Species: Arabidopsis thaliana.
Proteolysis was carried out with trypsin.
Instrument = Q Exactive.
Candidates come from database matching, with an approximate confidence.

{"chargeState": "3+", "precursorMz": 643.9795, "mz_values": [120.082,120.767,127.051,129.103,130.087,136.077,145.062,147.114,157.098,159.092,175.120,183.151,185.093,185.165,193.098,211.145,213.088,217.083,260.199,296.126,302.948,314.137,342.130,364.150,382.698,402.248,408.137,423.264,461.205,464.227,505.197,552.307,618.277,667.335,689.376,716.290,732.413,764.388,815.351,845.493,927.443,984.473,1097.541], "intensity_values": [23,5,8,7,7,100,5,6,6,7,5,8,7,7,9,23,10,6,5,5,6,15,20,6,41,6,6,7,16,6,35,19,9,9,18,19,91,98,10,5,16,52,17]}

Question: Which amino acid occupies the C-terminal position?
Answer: Lysine [K].

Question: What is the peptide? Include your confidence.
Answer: GDTPSEFVLGYPDEYIK [0.99]

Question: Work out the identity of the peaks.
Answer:
Imm-Y	136.077
y6	764.388
y8	984.473
y6(2+)	382.698
internal-YPDE	505.197
Imm-F	120.082
internal-PDE	342.130
b7-18	716.290
y4	552.307
internal-PSEF	461.205
internal-DTP	314.137
internal-PD	213.088
y5	667.335
y3	423.264
y1-17	130.087
internal-PS	185.093
y1-18	129.103
internal-DT	217.083
y1	147.114
internal-SEF	364.150
internal-PS-28	157.098
y7(2+)	464.227
a2	145.062
internal-DTP-18	296.126
y2	260.199

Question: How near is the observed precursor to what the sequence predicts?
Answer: Calculated m/z 643.9754 implies an error of +6.4 ppm.